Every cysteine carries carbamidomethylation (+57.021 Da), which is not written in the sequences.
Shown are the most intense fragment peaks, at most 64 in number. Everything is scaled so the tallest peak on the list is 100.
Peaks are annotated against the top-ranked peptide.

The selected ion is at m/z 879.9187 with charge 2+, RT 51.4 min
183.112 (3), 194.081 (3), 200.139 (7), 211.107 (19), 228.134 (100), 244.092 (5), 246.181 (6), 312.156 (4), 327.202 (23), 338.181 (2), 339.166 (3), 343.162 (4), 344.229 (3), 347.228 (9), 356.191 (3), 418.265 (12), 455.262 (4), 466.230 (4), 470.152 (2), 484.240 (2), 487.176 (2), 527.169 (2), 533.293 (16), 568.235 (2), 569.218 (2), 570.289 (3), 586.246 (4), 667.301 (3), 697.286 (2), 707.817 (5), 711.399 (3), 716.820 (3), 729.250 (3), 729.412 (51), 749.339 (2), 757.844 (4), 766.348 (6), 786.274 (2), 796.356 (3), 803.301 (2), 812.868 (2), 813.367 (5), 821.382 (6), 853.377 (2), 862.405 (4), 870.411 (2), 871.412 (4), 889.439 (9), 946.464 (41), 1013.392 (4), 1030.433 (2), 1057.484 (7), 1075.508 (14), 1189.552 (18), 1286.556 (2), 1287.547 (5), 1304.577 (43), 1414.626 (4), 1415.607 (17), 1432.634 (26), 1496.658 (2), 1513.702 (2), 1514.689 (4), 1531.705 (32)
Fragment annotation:
mz,ion
246.181,y2 +VK
347.228,y3 +T
418.265,y4 +A
533.293,y5 +D
729.412,y7 +PV
889.439,y8 +C
946.464,y9 +G
1075.508,y10 +E
1189.552,y11 +N
1304.577,y12 +D
1432.634,y13 +Q
716.820,y13^2+
1531.705,y14 +V
766.348,y14^2+
228.134,b2 +VQ
327.202,b3 +V
455.262,b4 +Q
570.289,b5 +D
813.367,b7 +NE
1030.433,b9 +GC
711.399,y7-H2O
1286.556,y12-H2O
1287.547,y12-NH3
1414.626,y13-H2O
1415.607,y13-NH3
707.817,y13-H2O^2+
1513.702,y14-H2O
1514.689,y14-NH3
757.844,y14-NH3^2+
821.382,y15-H2O^2+
211.107,b2-NH3
667.301,b6-NH3
1013.392,b9-NH3
200.139,a2
871.412,prec-NH3^2+
244.092,internal-QD
312.156,internal-PVD
343.162,internal-VQD
356.191,internal-QVQ
484.240,internal-PVDAT
487.176,internal-QDNE
Match: VQVQDNEGCPVDATVK (99%)
Modifications: only the fixed ones; Precursor error: -1.5 ppm; Explained intensity: 89%; Measured neutral mass: 1757.823 Da

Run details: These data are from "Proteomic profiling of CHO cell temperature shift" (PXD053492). Sample species: Cricetulus griseus. Recorded for this sample: strain: CHO-K1 (monoclonal antibody producing); material: cells; medium: SFM-II; treatment: temperature shift to 31 °C. enzyme=trypsin. Acquisition: HCD on Orbitrap Eclipse.